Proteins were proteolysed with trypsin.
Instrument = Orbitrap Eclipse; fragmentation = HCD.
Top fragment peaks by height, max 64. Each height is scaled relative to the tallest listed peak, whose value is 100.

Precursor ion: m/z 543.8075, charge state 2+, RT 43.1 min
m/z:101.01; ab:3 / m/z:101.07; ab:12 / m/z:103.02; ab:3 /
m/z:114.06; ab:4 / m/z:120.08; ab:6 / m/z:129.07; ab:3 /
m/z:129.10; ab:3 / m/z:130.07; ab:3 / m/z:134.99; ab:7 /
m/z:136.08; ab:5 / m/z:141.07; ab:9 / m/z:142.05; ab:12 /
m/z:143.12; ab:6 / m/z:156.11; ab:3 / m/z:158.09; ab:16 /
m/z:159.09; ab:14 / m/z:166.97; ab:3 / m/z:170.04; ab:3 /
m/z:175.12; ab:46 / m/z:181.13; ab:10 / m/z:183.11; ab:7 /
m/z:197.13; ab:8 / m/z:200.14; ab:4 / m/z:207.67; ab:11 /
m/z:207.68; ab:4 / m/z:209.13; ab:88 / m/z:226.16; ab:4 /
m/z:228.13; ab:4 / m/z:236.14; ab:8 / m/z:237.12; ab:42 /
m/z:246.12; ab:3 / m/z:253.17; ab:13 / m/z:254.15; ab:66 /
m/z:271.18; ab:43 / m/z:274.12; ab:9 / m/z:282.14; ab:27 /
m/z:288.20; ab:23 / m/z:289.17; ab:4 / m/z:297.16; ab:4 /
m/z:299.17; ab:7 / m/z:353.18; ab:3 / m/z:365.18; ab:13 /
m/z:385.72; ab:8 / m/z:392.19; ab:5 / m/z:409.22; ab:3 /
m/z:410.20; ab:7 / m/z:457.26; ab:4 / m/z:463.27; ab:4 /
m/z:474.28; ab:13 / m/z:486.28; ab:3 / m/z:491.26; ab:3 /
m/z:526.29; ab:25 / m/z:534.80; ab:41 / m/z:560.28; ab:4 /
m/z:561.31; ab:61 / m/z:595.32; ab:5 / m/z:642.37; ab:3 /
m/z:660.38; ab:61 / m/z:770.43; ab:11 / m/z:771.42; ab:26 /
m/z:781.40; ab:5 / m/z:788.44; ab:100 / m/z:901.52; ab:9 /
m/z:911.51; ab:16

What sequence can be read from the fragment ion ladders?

Since the precursor at m/z 543.8075 has charge 2+, its neutral mass is 1085.600 Da.

y series, C-terminal residue first, counted from water plus a proton (19.018):
y1 175.12: +156.10 = R
y2 288.20: +113.08 = L/I
y3 474.28: +186.08 = W
y4 561.31: +87.03 = S
y5 660.38: +99.07 = V
y6 788.44: +128.06 = Q
y7 901.52: +113.08 = L/I
Intact peptide (MH+) less the final y ion: 185.09 = Q with the terminal +57.02

With a calculated mass of 1085.598 Da, [+57.0215]-QIQVSWLR is the matched peptide. Caveat: nothing in these steps tells L from I.

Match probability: 0.85
Peak annotations: 101.07 immonium Q; 158.09 a1; 159.09 immonium W; 175.12 y1; 200.14 internal QV-CO; 228.13 internal QV; 246.12 internal SW-CO; 271.18 a2; 274.12 internal SW; 282.14 b2-NH3; 288.20 y2; 299.17 b2; 385.72 y6-H2O++; 409.22 b3-H2O; 410.20 b3-NH3; 457.26 y3-NH3; 474.28 y3; 534.80 p-H2O++; 561.31 y4; 595.32 b5-H2O; 642.37 y5-H2O; 660.38 y5; 770.43 y6-H2O; 771.42 y6-NH3; 781.40 b6-H2O; 788.44 y6; 901.52 y7